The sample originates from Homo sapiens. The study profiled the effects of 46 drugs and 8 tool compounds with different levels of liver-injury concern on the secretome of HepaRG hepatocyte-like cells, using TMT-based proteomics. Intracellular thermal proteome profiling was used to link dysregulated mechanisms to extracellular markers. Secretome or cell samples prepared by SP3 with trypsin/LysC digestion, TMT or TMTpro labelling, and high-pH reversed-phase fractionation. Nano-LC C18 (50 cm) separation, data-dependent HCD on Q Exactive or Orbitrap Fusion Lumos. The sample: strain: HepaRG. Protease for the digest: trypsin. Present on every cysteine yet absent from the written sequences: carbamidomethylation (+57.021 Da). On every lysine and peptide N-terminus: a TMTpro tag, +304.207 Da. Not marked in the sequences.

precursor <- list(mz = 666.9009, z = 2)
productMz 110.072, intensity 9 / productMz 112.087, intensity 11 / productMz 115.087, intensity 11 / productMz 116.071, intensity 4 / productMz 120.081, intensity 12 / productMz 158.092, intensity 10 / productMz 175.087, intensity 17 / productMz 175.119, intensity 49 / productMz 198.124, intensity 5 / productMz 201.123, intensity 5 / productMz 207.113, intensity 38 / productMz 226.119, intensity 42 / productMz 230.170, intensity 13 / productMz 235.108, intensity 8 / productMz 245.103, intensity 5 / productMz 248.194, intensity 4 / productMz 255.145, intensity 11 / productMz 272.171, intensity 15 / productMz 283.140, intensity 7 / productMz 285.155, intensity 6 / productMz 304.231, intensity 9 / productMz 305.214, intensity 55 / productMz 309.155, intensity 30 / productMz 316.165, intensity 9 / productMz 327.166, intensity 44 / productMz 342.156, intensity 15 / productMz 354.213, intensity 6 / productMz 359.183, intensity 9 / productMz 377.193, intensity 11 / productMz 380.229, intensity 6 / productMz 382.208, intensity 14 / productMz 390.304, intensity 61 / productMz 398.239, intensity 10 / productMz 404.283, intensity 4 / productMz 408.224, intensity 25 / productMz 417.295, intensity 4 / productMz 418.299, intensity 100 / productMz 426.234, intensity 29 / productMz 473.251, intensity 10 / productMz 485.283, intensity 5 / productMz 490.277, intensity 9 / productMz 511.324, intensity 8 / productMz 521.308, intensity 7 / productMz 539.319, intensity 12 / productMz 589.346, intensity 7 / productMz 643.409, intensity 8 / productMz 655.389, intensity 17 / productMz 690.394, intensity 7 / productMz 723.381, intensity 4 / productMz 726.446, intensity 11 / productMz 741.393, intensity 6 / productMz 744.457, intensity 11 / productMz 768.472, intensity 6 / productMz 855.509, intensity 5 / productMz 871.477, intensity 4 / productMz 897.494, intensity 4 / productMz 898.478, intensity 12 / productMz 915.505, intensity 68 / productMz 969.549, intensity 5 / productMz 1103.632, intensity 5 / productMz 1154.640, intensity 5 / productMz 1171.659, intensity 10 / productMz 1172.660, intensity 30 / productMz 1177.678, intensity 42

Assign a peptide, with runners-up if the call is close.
{"IPQTVLW(ox)R": "90%"}

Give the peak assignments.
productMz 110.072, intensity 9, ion n/a / productMz 112.087, intensity 11, ion imm. R-NH3 / productMz 115.087, intensity 11, ion n/a / productMz 116.071, intensity 4, ion n/a / productMz 120.081, intensity 12, ion n/a / productMz 158.092, intensity 10, ion y1-NH3 / productMz 175.087, intensity 17, ion n/a / productMz 175.119, intensity 49, ion y1 / productMz 198.124, intensity 5, ion n/a / productMz 201.123, intensity 5, ion n/a / productMz 207.113, intensity 38, ion n/a / productMz 226.119, intensity 42, ion n/a / productMz 230.170, intensity 13, ion n/a / productMz 235.108, intensity 8, ion n/a / productMz 245.103, intensity 5, ion n/a / productMz 248.194, intensity 4, ion n/a / productMz 255.145, intensity 11, ion n/a / productMz 272.171, intensity 15, ion n/a / productMz 283.140, intensity 7, ion n/a / productMz 285.155, intensity 6, ion n/a / productMz 304.231, intensity 9, ion n/a / productMz 305.214, intensity 55, ion cleaved tag / productMz 309.155, intensity 30, ion internal PQT-H2O / productMz 316.165, intensity 9, ion n/a / productMz 327.166, intensity 44, ion internal PQT / productMz 342.156, intensity 15, ion n/a / productMz 354.213, intensity 6, ion n/a / productMz 359.183, intensity 9, ion y2-H2O / productMz 377.193, intensity 11, ion y2 / productMz 380.229, intensity 6, ion n/a / productMz 382.208, intensity 14, ion n/a / productMz 390.304, intensity 61, ion a1 / productMz 398.239, intensity 10, ion n/a / productMz 404.283, intensity 4, ion n/a / productMz 408.224, intensity 25, ion n/a / productMz 417.295, intensity 4, ion n/a / productMz 418.299, intensity 100, ion b1 / productMz 426.234, intensity 29, ion internal PQTV / productMz 473.251, intensity 10, ion y3-NH3 / productMz 485.283, intensity 5, ion n/a / productMz 490.277, intensity 9, ion y3 / productMz 511.324, intensity 8, ion n/a / productMz 521.308, intensity 7, ion n/a / productMz 539.319, intensity 12, ion internal PQTVL / productMz 589.346, intensity 7, ion y4 / productMz 643.409, intensity 8, ion b3 / productMz 655.389, intensity 17, ion n/a / productMz 690.394, intensity 7, ion y5 / productMz 723.381, intensity 4, ion n/a / productMz 726.446, intensity 11, ion b4-H2O / productMz 741.393, intensity 6, ion internal PQTVLW(ox) / productMz 744.457, intensity 11, ion b4 / productMz 768.472, intensity 6, ion n/a / productMz 855.509, intensity 5, ion n/a / productMz 871.477, intensity 4, ion n/a / productMz 897.494, intensity 4, ion y7-H2O / productMz 898.478, intensity 12, ion y7-NH3 / productMz 915.505, intensity 68, ion y7 / productMz 969.549, intensity 5, ion n/a / productMz 1103.632, intensity 5, ion n/a / productMz 1154.640, intensity 5, ion n/a / productMz 1171.659, intensity 10, ion n/a / productMz 1172.660, intensity 30, ion n/a / productMz 1177.678, intensity 42, ion n/a

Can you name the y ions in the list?
y1, y2, y3, y4, y5 and y7.

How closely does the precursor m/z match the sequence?
The calculated m/z equals 666.9016; accordingly, the error equals -1.0 ppm.

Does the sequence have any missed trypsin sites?
No, none.